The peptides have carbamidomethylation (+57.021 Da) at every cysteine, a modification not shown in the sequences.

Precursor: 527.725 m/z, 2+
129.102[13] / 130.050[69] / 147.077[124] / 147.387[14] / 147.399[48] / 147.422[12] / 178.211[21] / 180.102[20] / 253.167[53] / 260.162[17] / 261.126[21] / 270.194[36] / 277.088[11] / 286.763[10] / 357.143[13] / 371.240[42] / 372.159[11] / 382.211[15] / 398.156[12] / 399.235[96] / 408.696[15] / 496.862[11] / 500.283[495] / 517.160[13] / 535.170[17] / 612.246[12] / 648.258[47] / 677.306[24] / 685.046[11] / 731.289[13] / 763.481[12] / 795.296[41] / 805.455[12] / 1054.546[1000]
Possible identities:
* LM[Oxidation]EEEM[Oxidation]IQ (good)
Mods: oxidation on M2 and oxidation on M6
Molecular formula: C42H71N9O18S2
Calculated monoisotopic mass: 1053.4358 Da
Cleavages seen: 4 of 7
Precursor neutral mass: 1053.435 Da
Order not shown by the fragments: L1-M2
Labelled peaks: 130.050 y1-NH3; 147.077 y1; 260.162 y2; 261.126 b2; 372.159 b3-H2O; 648.258 b5; 795.296 b6

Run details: The study's record names Spodoptera frugiperda and Trichoplusia ni. The peptides result from digestion with trypsin. Fragment m/z values are singly charged equivalents where a charge could be assigned, and as recorded otherwise.